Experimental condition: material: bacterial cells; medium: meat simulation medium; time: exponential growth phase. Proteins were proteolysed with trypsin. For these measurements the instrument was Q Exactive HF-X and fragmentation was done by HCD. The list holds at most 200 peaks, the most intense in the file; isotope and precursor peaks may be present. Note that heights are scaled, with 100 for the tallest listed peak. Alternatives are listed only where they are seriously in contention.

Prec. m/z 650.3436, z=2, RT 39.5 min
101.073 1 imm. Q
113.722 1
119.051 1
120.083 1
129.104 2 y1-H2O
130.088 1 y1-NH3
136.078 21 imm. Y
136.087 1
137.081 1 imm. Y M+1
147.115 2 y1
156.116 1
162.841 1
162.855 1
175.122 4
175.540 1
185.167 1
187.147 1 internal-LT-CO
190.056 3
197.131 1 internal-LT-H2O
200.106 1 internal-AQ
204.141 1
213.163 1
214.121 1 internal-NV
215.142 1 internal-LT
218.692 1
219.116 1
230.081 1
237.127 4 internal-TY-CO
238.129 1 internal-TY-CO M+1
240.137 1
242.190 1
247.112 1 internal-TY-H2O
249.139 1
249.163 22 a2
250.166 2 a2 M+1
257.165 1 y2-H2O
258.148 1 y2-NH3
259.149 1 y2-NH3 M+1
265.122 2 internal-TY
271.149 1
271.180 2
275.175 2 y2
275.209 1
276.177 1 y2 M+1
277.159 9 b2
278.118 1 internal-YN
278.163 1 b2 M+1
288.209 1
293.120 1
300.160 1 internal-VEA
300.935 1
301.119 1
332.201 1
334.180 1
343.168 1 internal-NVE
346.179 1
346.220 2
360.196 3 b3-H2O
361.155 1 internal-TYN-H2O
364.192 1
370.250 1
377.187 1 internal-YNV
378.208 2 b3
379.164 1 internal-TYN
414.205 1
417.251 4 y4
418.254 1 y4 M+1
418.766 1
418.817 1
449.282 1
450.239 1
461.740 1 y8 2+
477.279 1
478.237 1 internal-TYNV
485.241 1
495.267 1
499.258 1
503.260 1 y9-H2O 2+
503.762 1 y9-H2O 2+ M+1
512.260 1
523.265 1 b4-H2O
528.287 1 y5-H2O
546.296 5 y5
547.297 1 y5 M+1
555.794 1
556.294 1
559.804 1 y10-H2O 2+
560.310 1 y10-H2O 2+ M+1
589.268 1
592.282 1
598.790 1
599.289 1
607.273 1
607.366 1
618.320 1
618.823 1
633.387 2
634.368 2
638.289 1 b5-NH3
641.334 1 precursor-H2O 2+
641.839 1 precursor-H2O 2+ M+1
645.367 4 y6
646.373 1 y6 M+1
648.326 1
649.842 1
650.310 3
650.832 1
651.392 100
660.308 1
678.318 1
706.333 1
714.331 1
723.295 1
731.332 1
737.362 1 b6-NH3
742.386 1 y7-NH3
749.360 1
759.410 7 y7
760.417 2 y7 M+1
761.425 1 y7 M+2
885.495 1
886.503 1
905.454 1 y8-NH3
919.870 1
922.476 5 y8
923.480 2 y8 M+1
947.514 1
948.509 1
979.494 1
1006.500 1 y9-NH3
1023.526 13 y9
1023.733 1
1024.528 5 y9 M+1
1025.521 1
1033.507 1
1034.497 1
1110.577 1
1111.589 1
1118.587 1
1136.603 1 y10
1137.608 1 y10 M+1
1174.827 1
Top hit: YLTYNVEAAQK, 0.99
Molecular formula: C59H90N14O19 | Calculated monoisotopic mass: 1298.6507 Da | Bond coverage: 9 of 10 | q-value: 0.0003 | Neutral mass: 1298.673 Da | Order not shown by the fragments: none
Looks chimeric with: DNAIYHEPLVK (2+), giving b2 230.08 | b3 301.12 | b4 414.21 | b6 714.33 | y7 885.50